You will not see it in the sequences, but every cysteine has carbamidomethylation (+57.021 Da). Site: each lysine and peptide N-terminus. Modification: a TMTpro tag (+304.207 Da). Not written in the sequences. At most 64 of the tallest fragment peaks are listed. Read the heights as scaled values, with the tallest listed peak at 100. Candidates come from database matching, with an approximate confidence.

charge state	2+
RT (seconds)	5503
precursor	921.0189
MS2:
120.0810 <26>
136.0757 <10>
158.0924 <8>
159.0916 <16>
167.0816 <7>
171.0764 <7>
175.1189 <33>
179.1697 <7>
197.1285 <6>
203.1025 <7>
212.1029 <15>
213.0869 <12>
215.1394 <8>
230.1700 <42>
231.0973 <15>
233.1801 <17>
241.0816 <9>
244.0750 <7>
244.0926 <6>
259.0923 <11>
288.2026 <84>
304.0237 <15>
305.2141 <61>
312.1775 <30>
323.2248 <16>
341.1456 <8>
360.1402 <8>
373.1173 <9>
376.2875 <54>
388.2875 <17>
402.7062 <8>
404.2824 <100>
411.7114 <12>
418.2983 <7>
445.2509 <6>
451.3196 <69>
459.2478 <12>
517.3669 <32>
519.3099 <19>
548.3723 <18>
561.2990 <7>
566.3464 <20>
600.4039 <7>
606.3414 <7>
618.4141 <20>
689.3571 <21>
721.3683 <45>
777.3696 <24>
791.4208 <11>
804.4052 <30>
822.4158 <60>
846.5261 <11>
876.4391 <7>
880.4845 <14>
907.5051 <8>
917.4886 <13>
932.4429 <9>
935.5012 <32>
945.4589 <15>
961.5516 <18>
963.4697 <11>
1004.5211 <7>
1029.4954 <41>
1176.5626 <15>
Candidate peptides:
- VLTLDDWQDK - almost certain, 99%
PTMs: only the fixed ones
Molecular formula: C71[13C]14H135N15[15N]4O25
Theoretical neutral mass: 1840.0228 Da
Cleavages seen: 7 of 9
Precursor neutral mass: 1840.023 Da
Ion assignments: {"451.3196": "y1", "566.3464": "y2", "880.4845": "y4", "404.2824": "b1", "517.3669": "b2", "618.4141": "b3", "846.5261": "b5", "961.5516": "b6", "600.4039": "b3-H2O", "376.2875": "a1", "159.0916": "immonium W", "305.2141": "intact tag"}

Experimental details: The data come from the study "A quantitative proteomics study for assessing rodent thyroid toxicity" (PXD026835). The sample is from Rattus norvegicus. Conditions of this sample: strain: Wistar (RjHan:WI), male; material: liver; fraction: 2. The proteins had been digested by trypsin. These are HCD spectra acquired on Q Exactive HF.